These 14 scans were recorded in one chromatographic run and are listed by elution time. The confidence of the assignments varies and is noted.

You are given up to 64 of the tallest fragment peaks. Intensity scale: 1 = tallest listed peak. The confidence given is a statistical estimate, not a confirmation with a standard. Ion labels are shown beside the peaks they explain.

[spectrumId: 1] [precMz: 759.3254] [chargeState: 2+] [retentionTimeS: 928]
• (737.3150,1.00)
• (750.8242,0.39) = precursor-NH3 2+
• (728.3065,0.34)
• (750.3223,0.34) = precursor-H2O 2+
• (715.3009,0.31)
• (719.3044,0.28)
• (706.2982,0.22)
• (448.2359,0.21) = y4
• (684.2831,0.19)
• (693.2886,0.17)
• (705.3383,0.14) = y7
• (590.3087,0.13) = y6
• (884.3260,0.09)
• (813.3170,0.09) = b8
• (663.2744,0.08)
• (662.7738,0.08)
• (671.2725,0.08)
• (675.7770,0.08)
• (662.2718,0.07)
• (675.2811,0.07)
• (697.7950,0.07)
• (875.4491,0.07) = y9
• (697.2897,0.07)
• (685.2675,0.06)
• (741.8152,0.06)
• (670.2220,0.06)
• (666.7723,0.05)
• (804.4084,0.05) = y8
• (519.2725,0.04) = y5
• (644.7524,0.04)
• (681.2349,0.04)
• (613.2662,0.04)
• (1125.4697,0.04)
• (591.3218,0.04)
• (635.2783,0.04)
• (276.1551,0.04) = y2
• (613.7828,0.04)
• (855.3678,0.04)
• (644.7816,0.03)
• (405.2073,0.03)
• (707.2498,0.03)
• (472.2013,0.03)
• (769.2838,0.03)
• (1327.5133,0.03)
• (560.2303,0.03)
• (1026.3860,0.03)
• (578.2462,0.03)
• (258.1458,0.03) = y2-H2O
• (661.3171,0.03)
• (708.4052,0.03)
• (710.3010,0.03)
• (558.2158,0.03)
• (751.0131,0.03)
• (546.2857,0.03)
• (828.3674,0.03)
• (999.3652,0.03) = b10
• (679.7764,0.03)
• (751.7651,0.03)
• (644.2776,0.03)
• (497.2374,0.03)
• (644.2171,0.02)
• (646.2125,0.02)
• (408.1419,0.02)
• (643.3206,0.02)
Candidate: GETTTEAVDAATAEK, carrying an aluminium ion in place of three protons (+23.958 Da) at an undetermined site
Probability: 90%
Alternatives: none

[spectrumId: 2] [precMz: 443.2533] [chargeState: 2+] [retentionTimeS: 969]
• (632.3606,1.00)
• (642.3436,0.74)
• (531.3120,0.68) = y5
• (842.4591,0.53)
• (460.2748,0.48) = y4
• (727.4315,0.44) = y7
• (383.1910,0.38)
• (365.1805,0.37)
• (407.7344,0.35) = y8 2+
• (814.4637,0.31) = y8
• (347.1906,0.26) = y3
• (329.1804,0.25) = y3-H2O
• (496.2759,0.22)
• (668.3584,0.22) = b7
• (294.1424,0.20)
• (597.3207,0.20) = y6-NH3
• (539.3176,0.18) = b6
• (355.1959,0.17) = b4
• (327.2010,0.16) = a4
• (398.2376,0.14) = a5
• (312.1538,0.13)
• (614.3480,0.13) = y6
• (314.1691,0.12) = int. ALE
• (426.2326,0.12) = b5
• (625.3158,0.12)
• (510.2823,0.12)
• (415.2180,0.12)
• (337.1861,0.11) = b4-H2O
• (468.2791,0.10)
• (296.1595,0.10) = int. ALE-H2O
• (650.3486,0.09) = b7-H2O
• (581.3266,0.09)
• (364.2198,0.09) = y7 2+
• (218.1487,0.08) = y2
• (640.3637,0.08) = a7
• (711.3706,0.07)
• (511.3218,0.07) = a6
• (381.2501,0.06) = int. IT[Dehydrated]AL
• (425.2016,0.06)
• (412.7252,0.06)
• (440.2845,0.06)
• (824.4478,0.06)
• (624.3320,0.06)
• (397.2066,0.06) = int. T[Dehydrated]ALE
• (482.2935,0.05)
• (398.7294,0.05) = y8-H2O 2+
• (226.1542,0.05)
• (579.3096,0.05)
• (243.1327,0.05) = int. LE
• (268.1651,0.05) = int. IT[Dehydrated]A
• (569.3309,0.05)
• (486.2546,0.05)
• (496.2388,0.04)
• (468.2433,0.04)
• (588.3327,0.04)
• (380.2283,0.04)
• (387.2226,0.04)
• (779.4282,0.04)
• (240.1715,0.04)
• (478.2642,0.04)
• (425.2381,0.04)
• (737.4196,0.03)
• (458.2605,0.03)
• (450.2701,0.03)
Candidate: ASIT[Dehydrated]ALEAK
Probability: 80%
Alternatives: none

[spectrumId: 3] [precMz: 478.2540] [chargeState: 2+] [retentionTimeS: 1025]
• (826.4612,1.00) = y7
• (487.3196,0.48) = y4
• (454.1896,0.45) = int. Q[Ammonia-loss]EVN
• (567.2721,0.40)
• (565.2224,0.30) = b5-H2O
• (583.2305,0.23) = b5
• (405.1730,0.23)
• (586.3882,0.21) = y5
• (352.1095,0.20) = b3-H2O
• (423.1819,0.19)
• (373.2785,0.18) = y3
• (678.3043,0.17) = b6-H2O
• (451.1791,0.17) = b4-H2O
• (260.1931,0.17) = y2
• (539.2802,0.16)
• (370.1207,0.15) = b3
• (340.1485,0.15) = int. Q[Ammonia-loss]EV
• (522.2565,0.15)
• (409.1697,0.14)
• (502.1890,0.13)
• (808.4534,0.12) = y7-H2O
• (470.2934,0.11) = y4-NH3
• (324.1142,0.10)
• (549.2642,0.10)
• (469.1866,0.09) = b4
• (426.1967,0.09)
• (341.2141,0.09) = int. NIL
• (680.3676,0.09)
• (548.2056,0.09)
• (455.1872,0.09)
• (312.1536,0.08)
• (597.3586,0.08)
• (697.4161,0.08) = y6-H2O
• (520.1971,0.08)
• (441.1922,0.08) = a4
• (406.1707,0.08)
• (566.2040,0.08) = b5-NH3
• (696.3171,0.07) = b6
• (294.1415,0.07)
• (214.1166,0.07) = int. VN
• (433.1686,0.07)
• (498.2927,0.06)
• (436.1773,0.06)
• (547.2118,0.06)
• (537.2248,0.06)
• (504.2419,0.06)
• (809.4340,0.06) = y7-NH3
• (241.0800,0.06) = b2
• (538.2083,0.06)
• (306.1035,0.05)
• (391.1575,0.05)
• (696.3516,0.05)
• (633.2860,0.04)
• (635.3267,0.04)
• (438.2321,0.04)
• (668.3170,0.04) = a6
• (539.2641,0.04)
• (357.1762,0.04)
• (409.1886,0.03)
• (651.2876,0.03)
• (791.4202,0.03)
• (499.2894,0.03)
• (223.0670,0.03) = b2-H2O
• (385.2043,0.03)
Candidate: EQ[Ammonia-loss]EVNILK
Probability: 75%
Alternatives: none

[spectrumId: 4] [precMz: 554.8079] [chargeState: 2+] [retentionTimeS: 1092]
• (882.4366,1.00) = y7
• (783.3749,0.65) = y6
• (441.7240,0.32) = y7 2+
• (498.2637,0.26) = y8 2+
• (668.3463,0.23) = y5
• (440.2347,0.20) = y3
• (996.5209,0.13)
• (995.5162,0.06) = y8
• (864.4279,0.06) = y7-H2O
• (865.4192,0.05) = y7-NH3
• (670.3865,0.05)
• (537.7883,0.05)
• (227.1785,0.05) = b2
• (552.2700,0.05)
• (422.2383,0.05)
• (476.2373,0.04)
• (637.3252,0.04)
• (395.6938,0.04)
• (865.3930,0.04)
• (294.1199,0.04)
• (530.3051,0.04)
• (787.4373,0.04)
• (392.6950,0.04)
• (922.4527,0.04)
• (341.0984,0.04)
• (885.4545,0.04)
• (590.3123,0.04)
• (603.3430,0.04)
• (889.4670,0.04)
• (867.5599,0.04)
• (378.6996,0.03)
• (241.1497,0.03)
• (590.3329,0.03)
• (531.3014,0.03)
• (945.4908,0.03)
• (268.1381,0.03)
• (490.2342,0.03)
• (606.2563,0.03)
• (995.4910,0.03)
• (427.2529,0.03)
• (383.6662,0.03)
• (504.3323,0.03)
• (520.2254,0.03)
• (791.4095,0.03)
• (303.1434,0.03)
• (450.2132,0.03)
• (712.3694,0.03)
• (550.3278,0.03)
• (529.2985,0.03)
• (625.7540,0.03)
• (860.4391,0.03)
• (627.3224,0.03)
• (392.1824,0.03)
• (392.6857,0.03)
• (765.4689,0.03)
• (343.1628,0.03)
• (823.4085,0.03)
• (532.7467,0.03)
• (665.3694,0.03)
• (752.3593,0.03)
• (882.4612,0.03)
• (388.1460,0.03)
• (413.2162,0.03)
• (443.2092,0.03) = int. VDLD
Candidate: LLVDLDHQR
Probability: 99%
Alternatives: none

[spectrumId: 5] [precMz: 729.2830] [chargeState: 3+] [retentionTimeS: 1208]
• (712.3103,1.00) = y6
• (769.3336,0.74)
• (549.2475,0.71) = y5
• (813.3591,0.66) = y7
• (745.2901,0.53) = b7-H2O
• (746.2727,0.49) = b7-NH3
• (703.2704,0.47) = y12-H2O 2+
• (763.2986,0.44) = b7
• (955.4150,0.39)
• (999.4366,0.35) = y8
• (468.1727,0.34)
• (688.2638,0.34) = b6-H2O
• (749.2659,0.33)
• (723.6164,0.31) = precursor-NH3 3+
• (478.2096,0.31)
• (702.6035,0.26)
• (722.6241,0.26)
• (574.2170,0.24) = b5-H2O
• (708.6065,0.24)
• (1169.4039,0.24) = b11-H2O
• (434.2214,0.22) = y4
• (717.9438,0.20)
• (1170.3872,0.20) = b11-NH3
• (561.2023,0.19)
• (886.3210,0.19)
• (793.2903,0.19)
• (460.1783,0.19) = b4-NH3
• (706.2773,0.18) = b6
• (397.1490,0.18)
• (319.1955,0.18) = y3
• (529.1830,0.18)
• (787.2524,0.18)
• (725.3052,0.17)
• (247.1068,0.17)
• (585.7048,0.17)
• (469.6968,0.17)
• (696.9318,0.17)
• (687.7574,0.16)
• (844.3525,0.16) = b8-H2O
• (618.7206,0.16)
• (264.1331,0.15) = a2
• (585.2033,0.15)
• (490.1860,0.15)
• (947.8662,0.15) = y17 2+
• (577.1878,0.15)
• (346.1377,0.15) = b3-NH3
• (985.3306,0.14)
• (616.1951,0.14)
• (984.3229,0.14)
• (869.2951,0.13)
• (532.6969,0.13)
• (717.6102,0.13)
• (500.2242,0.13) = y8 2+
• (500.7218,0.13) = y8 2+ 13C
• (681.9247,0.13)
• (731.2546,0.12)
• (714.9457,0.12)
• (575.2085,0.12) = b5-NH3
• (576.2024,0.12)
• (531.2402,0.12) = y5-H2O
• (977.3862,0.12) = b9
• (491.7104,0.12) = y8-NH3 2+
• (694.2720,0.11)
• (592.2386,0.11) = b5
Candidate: QYANDNGVDGEWTYDDATK plus an aluminium ion in place of three protons (+23.958 Da), site not determined
Probability: 90%
Alternatives: none

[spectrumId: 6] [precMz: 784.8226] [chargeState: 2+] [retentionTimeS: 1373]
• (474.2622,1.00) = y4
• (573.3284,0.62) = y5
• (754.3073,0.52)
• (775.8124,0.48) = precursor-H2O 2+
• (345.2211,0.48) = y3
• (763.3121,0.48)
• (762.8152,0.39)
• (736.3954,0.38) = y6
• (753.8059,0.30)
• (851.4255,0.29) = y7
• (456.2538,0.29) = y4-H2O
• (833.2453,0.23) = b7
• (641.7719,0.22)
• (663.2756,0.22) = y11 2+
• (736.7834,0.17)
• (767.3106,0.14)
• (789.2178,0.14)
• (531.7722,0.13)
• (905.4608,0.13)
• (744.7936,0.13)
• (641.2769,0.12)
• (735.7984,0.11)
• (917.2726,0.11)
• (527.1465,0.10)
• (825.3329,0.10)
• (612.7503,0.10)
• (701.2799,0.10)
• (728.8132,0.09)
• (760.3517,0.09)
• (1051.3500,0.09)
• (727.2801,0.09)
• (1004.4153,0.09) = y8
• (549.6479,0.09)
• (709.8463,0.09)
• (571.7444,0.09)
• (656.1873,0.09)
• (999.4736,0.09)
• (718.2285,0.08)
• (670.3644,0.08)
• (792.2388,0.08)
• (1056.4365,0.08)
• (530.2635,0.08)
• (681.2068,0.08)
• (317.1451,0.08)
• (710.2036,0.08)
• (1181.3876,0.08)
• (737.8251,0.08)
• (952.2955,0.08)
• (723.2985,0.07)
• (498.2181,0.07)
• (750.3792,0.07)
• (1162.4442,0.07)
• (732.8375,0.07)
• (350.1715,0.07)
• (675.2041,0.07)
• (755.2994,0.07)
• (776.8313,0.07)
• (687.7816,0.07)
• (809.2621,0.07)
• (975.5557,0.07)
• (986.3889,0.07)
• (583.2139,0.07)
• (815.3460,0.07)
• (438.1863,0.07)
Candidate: DQGTYEDYVEGLR, carrying an aluminium ion in place of three protons (+23.958 Da) at an undetermined site
Probability: 90%
Alternatives: none

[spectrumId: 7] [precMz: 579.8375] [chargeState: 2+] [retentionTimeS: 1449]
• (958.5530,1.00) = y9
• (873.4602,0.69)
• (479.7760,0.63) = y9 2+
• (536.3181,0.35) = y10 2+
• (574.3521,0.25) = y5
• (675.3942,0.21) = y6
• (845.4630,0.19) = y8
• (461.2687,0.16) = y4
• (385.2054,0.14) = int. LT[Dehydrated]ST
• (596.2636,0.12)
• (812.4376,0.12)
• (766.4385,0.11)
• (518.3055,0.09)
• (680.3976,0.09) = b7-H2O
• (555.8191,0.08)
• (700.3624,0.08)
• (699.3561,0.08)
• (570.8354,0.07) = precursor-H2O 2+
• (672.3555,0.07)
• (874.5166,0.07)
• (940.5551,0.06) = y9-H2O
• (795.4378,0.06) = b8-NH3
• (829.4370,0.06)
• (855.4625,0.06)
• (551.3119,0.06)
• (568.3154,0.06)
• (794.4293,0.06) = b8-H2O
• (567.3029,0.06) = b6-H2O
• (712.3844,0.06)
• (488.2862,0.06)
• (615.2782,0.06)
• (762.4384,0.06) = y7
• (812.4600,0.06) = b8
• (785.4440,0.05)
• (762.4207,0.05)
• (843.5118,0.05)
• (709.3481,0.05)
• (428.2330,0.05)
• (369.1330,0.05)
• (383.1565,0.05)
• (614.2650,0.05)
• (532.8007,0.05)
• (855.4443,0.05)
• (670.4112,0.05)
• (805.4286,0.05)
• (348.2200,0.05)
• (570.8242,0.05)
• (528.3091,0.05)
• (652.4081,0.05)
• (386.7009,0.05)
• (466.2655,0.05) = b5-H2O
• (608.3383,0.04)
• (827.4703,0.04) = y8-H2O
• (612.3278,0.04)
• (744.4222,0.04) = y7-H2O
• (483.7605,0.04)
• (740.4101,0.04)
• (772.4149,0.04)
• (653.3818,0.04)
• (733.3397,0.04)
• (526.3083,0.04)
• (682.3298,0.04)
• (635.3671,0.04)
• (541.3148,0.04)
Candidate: SLLT[Dehydrated]STINSIK
Probability: 65%
Alternatives: SLLTS[Dehydrated]TINSIK, probability 20%
Same sequence; the site is what is uncertain.

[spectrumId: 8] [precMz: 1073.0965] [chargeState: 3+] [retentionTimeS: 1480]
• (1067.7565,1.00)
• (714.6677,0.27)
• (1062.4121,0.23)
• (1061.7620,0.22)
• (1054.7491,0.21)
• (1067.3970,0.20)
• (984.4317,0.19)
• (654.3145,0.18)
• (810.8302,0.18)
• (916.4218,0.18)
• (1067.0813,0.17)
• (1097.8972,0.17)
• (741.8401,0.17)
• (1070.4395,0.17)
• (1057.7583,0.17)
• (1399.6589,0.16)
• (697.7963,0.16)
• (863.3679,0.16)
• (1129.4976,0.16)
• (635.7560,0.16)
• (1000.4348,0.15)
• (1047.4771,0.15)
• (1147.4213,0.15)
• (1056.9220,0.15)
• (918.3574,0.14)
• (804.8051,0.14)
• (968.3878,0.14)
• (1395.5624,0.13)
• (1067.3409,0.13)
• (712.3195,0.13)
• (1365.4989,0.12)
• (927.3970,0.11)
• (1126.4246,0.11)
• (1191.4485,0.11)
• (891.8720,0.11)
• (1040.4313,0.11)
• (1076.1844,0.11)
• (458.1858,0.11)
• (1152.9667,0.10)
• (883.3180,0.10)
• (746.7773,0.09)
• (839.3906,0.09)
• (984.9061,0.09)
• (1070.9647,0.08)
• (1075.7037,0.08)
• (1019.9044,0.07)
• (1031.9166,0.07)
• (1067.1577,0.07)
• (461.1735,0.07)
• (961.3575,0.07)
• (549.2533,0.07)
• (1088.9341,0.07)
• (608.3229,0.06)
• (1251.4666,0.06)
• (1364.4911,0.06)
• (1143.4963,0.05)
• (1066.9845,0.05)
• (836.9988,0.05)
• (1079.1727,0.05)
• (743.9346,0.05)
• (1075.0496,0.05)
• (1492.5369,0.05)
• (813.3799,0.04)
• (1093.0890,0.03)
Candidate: no confident match

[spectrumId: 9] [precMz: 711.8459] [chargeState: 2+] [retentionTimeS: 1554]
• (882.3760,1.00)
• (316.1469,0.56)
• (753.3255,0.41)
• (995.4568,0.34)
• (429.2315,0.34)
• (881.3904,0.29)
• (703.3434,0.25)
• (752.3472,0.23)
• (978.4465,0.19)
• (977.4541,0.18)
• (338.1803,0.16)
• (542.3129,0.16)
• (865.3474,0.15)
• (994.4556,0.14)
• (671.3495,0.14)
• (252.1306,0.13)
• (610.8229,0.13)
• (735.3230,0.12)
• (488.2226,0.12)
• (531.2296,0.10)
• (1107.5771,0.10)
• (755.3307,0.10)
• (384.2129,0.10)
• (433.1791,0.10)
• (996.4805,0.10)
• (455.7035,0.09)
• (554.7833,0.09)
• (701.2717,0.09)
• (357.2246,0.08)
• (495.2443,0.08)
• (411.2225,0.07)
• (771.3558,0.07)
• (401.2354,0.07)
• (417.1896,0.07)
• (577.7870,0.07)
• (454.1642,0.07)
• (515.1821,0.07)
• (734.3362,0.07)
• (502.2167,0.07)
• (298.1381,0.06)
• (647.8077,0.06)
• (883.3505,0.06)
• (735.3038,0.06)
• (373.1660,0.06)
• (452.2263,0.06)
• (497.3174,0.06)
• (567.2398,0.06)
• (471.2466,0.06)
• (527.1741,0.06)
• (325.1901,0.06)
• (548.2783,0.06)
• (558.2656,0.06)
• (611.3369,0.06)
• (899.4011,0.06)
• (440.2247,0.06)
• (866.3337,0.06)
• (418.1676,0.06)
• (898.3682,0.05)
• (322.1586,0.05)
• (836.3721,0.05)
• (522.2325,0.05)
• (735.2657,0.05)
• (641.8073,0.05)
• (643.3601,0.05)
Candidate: unknown

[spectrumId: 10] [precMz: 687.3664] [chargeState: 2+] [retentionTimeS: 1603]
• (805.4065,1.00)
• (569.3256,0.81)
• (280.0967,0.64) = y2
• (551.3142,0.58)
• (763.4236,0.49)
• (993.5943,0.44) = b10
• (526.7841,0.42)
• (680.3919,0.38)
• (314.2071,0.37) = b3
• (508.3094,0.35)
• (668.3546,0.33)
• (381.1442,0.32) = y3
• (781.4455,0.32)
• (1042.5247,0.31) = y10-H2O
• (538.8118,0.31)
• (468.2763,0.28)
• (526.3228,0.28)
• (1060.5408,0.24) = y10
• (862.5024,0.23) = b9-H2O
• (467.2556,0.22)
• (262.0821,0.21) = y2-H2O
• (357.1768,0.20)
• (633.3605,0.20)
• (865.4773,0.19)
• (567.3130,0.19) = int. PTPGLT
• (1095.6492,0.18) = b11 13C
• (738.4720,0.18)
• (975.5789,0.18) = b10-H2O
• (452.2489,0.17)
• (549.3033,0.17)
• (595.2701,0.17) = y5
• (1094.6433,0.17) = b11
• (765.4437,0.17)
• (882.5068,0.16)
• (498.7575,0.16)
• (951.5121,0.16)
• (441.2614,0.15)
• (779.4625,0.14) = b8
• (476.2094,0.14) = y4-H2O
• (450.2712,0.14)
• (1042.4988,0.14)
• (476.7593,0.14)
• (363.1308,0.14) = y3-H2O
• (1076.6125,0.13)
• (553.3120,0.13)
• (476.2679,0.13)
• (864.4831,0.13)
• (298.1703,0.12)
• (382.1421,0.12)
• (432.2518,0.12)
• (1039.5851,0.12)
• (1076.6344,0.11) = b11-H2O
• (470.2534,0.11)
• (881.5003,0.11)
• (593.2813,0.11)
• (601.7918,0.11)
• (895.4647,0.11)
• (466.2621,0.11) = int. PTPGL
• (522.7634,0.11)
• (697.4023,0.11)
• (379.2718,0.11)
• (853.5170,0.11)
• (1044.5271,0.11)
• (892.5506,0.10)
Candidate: LVTPTPGLTLTC[Carbamidomethyl]T
Probability: 70%
Alternatives: none

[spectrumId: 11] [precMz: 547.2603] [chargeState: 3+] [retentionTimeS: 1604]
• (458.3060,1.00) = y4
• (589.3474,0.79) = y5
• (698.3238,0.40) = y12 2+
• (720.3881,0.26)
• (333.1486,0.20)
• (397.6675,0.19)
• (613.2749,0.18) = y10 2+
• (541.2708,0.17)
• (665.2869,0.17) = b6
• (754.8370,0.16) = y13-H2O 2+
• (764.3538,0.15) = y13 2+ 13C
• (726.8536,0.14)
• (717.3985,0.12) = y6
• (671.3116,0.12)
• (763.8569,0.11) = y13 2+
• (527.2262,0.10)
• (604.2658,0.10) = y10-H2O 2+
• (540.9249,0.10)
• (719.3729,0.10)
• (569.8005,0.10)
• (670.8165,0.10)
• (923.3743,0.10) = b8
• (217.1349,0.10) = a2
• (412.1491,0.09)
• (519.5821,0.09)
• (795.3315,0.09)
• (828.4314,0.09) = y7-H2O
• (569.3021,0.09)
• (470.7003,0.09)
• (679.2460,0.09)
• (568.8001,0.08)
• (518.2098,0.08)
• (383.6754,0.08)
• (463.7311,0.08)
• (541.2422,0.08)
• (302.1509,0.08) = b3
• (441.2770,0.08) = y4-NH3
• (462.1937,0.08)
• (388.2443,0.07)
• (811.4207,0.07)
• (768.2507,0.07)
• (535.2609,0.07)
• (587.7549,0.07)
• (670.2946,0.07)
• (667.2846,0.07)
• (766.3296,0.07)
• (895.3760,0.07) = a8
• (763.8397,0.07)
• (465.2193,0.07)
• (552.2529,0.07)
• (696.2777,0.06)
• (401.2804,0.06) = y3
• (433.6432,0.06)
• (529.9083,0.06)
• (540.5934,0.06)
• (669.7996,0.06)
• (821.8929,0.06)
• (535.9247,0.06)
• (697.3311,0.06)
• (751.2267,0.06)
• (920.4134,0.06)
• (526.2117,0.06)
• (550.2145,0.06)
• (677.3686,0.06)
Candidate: IMGIPEEEQMGLLR with an aluminium ion in place of three protons (+23.958 Da); the site is not settled
Probability: 90%
Alternatives: none

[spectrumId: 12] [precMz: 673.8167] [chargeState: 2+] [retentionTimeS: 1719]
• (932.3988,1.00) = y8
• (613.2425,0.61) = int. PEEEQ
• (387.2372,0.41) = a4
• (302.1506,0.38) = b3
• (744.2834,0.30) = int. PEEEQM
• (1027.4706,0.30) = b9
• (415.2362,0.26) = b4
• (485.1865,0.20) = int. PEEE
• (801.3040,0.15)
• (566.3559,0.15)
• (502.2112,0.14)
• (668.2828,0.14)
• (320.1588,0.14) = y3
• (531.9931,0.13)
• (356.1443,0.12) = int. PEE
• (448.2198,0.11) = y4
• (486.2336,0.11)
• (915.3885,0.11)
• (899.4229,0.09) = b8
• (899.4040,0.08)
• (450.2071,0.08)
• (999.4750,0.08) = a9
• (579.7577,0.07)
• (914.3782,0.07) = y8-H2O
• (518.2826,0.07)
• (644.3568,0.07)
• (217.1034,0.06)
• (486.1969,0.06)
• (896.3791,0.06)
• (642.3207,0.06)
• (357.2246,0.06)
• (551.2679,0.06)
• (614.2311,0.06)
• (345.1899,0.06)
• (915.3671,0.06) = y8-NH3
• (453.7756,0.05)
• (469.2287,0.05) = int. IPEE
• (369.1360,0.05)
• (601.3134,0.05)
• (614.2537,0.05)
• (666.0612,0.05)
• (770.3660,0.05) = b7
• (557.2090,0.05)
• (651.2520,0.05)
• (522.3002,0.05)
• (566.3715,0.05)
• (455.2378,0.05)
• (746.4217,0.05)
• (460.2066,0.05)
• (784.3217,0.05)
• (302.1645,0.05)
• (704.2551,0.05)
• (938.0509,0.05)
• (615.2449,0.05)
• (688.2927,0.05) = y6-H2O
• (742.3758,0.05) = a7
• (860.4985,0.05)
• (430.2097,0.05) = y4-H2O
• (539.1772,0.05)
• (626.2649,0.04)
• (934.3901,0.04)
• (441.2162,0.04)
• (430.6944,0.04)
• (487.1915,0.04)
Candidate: IMGIPEEEQMGL
Probability: 85%
Alternatives: none

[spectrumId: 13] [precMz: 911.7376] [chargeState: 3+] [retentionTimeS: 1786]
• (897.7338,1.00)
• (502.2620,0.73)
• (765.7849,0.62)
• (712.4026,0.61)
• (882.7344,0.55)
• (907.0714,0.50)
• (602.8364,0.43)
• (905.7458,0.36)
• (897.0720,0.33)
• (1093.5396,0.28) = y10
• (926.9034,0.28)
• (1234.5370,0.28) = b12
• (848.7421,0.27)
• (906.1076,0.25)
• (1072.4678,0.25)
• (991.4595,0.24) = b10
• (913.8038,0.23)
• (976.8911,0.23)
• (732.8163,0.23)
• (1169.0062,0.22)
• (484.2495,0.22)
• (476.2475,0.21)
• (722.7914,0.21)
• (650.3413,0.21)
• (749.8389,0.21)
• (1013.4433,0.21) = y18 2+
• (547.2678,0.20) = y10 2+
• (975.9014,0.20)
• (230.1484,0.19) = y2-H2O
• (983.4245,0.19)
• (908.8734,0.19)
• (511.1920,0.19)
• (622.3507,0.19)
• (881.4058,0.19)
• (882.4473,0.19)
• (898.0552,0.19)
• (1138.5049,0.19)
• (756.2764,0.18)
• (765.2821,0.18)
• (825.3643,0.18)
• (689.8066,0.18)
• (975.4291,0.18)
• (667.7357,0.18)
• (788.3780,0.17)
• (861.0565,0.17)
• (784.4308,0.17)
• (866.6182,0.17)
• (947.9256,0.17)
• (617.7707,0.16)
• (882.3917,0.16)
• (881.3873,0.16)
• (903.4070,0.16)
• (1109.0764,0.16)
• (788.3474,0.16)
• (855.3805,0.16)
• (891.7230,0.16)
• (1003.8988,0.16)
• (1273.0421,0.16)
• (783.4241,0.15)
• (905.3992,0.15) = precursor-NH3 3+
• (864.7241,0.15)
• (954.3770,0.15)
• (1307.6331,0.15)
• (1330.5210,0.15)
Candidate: ALGFDMAEGVNEPC[Carbamidomethyl]FPGDC[Carbamidomethyl]GIFVTK selected as M+2
Probability: 35%
Alternatives: none

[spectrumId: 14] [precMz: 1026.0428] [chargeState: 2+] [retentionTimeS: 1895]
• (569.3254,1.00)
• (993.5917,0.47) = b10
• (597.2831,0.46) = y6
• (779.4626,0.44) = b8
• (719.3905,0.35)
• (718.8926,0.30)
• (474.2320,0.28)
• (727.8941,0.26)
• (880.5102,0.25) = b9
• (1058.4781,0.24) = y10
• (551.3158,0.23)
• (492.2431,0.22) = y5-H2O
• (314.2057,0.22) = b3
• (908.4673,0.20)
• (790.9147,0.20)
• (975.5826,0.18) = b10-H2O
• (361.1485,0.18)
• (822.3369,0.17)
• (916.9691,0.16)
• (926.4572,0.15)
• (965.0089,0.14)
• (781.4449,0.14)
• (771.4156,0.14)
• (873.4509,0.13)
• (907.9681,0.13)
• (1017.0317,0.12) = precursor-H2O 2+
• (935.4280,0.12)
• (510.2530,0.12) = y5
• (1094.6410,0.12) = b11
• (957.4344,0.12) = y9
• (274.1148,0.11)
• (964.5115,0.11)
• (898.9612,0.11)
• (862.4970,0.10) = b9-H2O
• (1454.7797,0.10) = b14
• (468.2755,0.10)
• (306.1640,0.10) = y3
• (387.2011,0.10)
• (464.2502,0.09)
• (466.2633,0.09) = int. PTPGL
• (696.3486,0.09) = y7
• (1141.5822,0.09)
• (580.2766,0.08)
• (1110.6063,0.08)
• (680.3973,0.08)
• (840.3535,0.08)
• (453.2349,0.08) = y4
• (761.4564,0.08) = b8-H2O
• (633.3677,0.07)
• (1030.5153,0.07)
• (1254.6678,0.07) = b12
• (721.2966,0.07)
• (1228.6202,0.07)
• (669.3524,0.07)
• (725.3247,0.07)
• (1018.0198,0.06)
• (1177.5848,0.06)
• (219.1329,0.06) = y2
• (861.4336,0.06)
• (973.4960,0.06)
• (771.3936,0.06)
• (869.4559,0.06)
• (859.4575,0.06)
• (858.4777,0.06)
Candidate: LVTPTPGLTLTC[Carbamidomethyl]TVSGFSLS
Probability: 90%
Alternatives: LVTPTGPLTLTC[Carbamidomethyl]TVSGFSLS, probability 10%
The order of two neighbouring residues is in doubt.

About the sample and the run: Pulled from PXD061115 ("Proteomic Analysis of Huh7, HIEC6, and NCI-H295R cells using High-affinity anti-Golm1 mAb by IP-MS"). The specimen is from Homo sapiens. Experimental condition: strain: NCI-H295R; treatment: control IgG pull-down; extract: immunoprecipitation. Digest: trypsin. MS/MS acquired on Bruker Daltonics timsTOF series.